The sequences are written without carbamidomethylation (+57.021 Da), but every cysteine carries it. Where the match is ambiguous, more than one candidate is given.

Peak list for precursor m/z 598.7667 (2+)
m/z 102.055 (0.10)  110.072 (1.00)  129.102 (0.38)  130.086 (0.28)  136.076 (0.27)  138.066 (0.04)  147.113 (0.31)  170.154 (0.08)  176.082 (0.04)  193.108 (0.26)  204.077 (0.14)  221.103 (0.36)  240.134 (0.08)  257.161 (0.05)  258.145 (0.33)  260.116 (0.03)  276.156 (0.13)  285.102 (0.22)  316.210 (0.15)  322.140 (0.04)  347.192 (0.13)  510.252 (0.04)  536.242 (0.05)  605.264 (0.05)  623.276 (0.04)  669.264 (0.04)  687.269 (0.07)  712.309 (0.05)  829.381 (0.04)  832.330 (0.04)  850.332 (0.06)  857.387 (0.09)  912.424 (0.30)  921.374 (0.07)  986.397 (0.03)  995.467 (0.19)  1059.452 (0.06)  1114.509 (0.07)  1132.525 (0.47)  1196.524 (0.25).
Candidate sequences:
1. HM[+15.9949]SLDTYADK, very likely, 90%
Modified residues: oxidation on M2
Elemental formula: C50H77N13O19S
Mass error: +0.8 ppm
Intensity explained: 58%
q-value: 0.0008
Source protein: Isocitrate dehydrogenase [NAD] subunit 2, mitochondrial (DASC09_009100, A0AAV5QGK1)
Order taken from the database: S3-L4, D5-D9
Labelled peaks:
m/z 147.113: y1
m/z 712.309: y6
m/z 912.424: y8
m/z 1059.452: y9
m/z 285.102: b2
m/z 129.102: y1-H2O
m/z 130.086: y1-NH3
m/z 995.467: y9-CH4SO
m/z 221.103: b2-CH4SO
m/z 536.242: b5-CH4SO
m/z 1196.524: precursor
m/z 110.072: H immonium
m/z 136.076: Y immonium

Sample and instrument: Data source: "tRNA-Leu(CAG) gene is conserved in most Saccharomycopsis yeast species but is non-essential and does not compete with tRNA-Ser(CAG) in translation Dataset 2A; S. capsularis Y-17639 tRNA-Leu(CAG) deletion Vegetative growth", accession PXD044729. Species: Saccharomycopsis capsularis. Experimental condition: strain: NRRL Y-17639; genotype: tRNA-Leu(CAG) deletion; material: cells; medium: YPD agar; time: 3 days vegetative growth. Enzyme used for proteolysis: trypsin. The mass spectrometer used for acquisition was Q Exactive. These are deconvoluted peaks, so an ion of higher charge, the precursor included, can appear at its 1+ m/z.